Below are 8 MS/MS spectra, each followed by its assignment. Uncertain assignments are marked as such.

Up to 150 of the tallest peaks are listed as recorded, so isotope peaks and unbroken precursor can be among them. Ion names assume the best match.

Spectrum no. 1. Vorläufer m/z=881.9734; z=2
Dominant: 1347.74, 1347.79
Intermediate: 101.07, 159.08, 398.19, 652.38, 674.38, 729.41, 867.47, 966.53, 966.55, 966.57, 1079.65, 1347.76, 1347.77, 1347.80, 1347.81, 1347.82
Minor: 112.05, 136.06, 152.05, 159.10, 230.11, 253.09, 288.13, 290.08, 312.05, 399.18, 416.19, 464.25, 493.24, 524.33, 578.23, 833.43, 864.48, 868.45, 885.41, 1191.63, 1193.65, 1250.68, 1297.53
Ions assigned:
  288.13 b2
  398.19 b3-H2O
  416.19 b3
  652.38 y6
  674.38 y13 2+
  867.47 y8
  966.53 y9
  1193.65 y11
  1250.68 y12
  1347.74 y13
Sequence: WTQPGNIVTNGAYTLK
How sure: 90%
Mods: none | Molecular formula: C80H123N21O24 | Calculated mass: 1761.9050 Da | Precursor error: +15.5 ppm | Residues whose order the peaks leave open: W1-T2, N6-I7, T9-N10, G11-K16

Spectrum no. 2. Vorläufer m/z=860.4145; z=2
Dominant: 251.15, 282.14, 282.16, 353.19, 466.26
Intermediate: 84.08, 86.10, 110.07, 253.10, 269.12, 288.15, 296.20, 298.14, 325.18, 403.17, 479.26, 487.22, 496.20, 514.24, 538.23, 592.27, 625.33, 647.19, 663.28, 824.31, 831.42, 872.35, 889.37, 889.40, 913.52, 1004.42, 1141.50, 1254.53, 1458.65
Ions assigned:
  84.08 imm(K-NH3)
  86.10 imm(L/I)
  110.07 imm(H)
  298.14 internal-PEA
  353.19 b4
  466.26 b5
  479.26 internal-ILHD
  487.22 y4-H2O
  592.27 y5
  663.28 y6
  831.42 b8
  872.35 y8-NH3
  889.40 y8
  1004.42 y9
  1141.50 y10
Sequence: [Gln->pyro-Glu]-QVAAILHDPEASENDK
How sure: 90%
Mods: cyclisation to pyroglutamate on the N-terminus | Molecular formula: C73H114N20O28 | Calculated mass: 1718.8111 Da | Precursor error: +1.9 ppm | Residues whose order the peaks leave open: Q1-A4, P9-E10, S12-K16

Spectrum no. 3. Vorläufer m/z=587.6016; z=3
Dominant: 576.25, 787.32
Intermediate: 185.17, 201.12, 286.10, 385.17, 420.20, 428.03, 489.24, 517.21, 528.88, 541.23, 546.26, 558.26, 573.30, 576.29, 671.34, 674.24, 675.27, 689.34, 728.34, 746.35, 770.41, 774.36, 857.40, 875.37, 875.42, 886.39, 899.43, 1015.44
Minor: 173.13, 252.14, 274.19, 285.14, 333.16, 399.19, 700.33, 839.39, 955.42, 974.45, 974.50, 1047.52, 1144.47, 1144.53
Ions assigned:
  173.13 a2
  201.12 b2
  385.17 b4-H2O
  576.25 y6-H3PO4
  674.24 y6
  689.34 y7-H3PO4
  728.34 b7-H2O
  746.35 b7
  787.32 y7
  857.40 b8-H2O
  886.39 y8
  1015.44 y9
  1144.47 y10
Sequence: SLSDTLEEVLSSS[Phospho]GEK
How sure: 40%
Other possibilities: SLSDTLEEVLSS[Phospho]SGEK (40%); SLSDTLEEVLS[Phospho]SSGEK (10%)
Too few site-determining ions to place the modification firmly.

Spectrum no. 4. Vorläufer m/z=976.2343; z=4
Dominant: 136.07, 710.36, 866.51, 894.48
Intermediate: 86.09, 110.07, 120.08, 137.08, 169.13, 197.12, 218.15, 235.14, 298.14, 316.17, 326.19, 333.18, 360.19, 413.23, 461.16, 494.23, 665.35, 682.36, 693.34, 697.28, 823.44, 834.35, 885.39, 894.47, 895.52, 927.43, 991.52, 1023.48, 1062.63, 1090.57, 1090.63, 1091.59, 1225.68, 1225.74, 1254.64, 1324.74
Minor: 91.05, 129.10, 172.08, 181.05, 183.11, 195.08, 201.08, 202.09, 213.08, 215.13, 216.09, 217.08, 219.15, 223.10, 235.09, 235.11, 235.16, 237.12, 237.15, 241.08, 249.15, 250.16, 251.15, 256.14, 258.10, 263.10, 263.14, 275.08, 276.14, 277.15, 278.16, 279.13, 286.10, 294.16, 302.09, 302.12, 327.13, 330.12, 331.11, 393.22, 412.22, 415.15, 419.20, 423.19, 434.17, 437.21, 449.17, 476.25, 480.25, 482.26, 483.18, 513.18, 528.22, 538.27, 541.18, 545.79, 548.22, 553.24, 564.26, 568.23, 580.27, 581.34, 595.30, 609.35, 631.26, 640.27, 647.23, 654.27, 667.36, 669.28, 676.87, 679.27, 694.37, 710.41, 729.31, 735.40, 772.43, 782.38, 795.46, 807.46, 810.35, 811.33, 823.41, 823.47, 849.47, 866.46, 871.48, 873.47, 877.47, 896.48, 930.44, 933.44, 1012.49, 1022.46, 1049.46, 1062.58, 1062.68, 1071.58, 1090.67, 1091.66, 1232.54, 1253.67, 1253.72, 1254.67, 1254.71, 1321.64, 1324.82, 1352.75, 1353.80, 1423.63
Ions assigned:
  86.09 imm(L/I)
  110.07 imm(H)
  298.14 internal-PAE
  326.19 y3
  412.22 b8 2+
  413.23 b4
  437.21 y4-H2O
  494.23 y5-H2O
  676.87 b13 2+
  682.36 a7
  693.34 b7-NH3
  710.36 b7
  729.31 y7
  810.35 y8-H2O
  823.44 b8
  877.47 b9-NH3
  885.39 y9
  894.48 b9
  991.52 b10
  1022.46 y10
  1049.46 y20-H2O 2+
  1225.68 a12
  1232.54 y12-H2O
  1253.67 b12
  1254.67 b12 13C
  1324.74 a13
  1352.75 b13
Sequence: RAGQPAELAPVYVYLASQESSYVTAEVHGVC[Carbamidomethyl]GGEHLG
How sure: 90%
Mods: carbamidomethylation on C31 | Molecular formula: C171H261N47O56S | Calculated mass: 3900.8741 Da | Precursor error: +8.7 ppm | Residues whose order the peaks leave open: R1-Q4, P5-E7, V11-Y12, Y14-V27, G29-V30, C31-E34, H35-G37

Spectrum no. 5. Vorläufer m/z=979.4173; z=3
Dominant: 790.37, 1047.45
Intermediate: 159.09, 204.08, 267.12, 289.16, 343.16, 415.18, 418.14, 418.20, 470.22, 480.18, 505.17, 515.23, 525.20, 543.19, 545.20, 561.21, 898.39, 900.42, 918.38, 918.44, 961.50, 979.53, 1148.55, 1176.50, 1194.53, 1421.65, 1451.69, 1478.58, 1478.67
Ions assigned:
  159.09 imm(W)
  289.16 y2
  515.23 y9-H2O 2+
  561.21 b6
  790.37 y7
  918.44 y8
  1047.45 y9
  1421.65 y12
  1478.67 y13
Sequence: DDGTTASSC[Carbamidomethyl]WIYTGSWTEQGNQMANR
How sure: 90%
Mods: carbamidomethylation on C9 | Molecular formula: C121H178N36O46S2 | Calculated mass: 2935.2137 Da | Precursor error: +5.6 ppm | Residues whose order the peaks leave open: D1-A6, S7-T13, S15-T17, G20-A24, N25-R26

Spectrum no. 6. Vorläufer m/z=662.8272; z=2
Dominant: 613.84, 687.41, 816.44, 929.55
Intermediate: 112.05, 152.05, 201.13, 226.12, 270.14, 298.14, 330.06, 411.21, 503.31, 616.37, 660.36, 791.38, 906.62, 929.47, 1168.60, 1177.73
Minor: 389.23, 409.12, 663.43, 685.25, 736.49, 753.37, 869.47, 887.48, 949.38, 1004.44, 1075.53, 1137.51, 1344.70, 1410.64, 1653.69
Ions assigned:
  298.14 b3-H3PO4
  613.84 prec-H3PO4 2+
  616.37 y6
  687.41 y7
  816.44 y8
  929.55 y9
Sequence: DS[Phospho]ILEAIDAGIK
How sure: 90%
Mods: phosphorylation on S2 | Molecular formula: C54H94N13O23P | Calculated mass: 1323.6323 Da | Precursor error: +5.7 ppm | Residues whose order the peaks leave open: D1-I3, I7-K12

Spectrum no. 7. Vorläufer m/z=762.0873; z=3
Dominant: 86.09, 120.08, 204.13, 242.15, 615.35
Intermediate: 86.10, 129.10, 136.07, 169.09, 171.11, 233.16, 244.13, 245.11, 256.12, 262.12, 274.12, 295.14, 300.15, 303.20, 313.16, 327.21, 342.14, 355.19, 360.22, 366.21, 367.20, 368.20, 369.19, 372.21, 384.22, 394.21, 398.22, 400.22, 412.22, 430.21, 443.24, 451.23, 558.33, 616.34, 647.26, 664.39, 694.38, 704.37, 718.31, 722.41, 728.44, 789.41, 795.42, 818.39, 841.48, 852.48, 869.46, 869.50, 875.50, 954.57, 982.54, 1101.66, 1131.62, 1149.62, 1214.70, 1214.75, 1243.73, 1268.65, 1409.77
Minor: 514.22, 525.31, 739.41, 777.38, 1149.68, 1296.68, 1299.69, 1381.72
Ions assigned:
  120.08 imm(F)
  242.15 b3
  303.20 y3
  360.22 y4
  412.22 internal-PTGVG
  558.33 y6
  615.35 y7
  728.44 y8
  795.42 b8
  875.50 y9
  982.54 b20-H2O 2+
  1131.62 b12-H2O
  1149.62 b12
  1296.68 b13
  1409.77 b14
Sequence: AGLADPNRPIGSFLFLGPTGVGK
How sure: 90%
Mods: none | Molecular formula: C105H166N28O29 | Calculated mass: 2283.2376 Da | Precursor error: +1.1 ppm | Residues whose order the peaks leave open: A1-L3, A4-R8, P9-S12, P18-T19, V21-K23

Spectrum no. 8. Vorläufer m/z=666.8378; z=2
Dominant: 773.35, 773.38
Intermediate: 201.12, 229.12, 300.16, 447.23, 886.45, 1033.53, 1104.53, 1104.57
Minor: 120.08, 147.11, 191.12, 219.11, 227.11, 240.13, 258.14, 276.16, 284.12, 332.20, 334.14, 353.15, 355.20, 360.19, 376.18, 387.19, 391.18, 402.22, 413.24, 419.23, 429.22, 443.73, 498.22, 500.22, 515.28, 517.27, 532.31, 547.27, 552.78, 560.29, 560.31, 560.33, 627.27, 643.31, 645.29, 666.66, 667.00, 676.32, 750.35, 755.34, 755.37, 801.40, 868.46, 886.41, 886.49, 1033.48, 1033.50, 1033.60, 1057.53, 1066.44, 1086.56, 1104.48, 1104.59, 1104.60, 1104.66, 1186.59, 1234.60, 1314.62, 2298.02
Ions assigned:
  120.08 imm(F)
  201.12 a2
  229.12 b2
  258.14 y2-H2O
  276.16 y2
  300.16 b3
  332.20 internal-IAF
  387.19 y7 2+
  391.18 y3
  419.23 a4
  429.22 b4-H2O
  443.73 y8 2+
  447.23 b4
  498.22 internal-PEGVD
  517.27 y9 2+
  532.31 a5
  547.27 y5
  552.78 y10 2+
  560.31 b5
  627.27 internal-PEGVDE
  676.32 y6
  755.37 y7-H2O
  773.38 y7
  886.45 y8
  1033.53 y9
  1057.53 b10
  1086.56 y10-H2O
  1104.57 y10
  1186.59 b11
Sequence: DIAFLPEGVDEK
How sure: 99%
Mods: none | Molecular formula: C60H93N13O21 | Calculated mass: 1331.6609 Da | Precursor error: +0.1 ppm | Residues whose order the peaks leave open: D1-I2, G8-V9

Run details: The biological source of the sample is Escherichia coli. Proteins were cut into peptides with trypsin. Data were collected on TripleTOF 5600.